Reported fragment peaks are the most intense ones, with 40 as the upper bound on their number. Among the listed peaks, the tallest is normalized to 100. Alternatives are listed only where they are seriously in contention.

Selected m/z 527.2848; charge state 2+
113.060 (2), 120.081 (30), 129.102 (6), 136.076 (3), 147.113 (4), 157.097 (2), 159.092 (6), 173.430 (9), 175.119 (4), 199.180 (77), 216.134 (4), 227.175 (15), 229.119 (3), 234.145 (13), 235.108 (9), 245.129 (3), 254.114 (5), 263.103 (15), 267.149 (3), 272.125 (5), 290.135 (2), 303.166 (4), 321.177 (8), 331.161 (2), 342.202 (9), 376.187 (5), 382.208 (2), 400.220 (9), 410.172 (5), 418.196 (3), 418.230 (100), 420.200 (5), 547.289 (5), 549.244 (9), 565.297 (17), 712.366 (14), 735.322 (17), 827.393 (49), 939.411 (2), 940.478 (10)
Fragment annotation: 147.113 y1, 234.145 y2, 321.177 y3, 418.230 y4, 565.297 y5, 712.366 y6, 827.393 y7, 940.478 y8, 227.175 b2, 342.202 b3, 129.102 y1-H2O, 216.134 y2-H2O, 303.166 y3-H2O, 400.220 y4-H2O, 547.289 y5-H2O, 199.180 a2, 229.119 internal LD, 235.108 internal DF-CO, 245.129 internal FP, 254.114 internal PSS-H2O, 263.103 internal DF, 272.125 internal PSS, 376.187 internal LDF, 410.172 internal DFF, 120.081 imm. F
Candidate: LLDFFPSSK
Certainty: 99%
Mods: none | Monoisotopic mass: 1052.5542 Da | Precursor error: +0.8 ppm | Backbone bonds with an ion: 8 of 8 | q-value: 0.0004 | Observed mass: 1052.555 Da | Order not fixed by the main ion series: none

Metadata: Enzymatic digestion was performed using trypsin. Spectra were acquired by HCD fragmentation; the instrument was Orbitrap Fusion.